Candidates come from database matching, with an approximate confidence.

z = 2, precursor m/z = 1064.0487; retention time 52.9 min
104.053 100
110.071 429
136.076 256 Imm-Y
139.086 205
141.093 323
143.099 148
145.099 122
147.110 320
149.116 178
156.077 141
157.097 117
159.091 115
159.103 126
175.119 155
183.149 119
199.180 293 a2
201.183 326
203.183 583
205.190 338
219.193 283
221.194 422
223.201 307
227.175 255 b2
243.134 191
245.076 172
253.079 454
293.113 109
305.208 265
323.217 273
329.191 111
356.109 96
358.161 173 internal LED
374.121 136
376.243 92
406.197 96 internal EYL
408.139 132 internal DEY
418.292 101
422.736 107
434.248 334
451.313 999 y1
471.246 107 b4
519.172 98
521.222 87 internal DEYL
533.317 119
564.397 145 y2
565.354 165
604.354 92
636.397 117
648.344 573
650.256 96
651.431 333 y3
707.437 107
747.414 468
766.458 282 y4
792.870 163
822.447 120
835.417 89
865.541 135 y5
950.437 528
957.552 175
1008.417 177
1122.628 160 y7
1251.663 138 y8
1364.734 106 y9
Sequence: LLEDEYLEEQVDSIK[iTRAQ8plex]
ID confidence: 99%
Alternative assignments: -
Modified residues: an iTRAQ 8-plex tag on K15; Elemental formula: C87[13C]7H151N20[15N]O34; Mass error: -5.1 ppm; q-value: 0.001; Order taken from the database: E3-D4, E5-Y6, E9-Q10

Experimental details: Sample source (organism): Penaeus vannamei. Sample conditions: material: hepatopancreas; treatment: white spot syndrome virus infection; time: 12 h post infection. Protein digestion was performed with trypsin. What were the spectra measured on? Q Exactive HF.